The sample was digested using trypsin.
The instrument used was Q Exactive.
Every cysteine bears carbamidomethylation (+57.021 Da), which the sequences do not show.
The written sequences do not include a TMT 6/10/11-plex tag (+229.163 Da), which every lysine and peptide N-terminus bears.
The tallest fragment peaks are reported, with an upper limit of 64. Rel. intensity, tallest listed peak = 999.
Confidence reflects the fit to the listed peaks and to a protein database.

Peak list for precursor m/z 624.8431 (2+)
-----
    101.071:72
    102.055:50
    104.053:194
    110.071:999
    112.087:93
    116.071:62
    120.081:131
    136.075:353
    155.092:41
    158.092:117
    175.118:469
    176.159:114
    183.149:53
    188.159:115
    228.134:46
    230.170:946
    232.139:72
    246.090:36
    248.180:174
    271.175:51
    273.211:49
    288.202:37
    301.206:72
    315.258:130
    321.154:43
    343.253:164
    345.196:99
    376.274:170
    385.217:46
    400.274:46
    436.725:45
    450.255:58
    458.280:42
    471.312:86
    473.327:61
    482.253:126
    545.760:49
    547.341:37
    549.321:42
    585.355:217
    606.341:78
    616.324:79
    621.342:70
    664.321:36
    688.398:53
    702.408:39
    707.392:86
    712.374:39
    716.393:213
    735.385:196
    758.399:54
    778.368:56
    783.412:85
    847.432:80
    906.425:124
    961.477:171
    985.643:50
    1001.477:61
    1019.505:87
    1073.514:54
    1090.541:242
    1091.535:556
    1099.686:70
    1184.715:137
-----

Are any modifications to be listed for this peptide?
No, none to report.

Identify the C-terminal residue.
The residue is arginine (R).

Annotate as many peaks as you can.
y1 (175.118), y2 (288.202), y5 (664.321), y6 (778.368), y7 (906.425), b1 (343.253), b2 (471.312), b3 (585.355), b4 (716.393), b5 (847.432), b6 (961.477), y1-NH3 (158.092), y2-NH3 (271.175), y3-NH3 (385.217), a1 (315.258), a4 (688.398), prec-NH3++ (616.324), imm(Q) (101.071), imm(M) (104.053), imm(R-NH3) (112.087), whole tag (230.170)

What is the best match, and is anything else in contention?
{"LQNMMNLR": "confident, 99%"}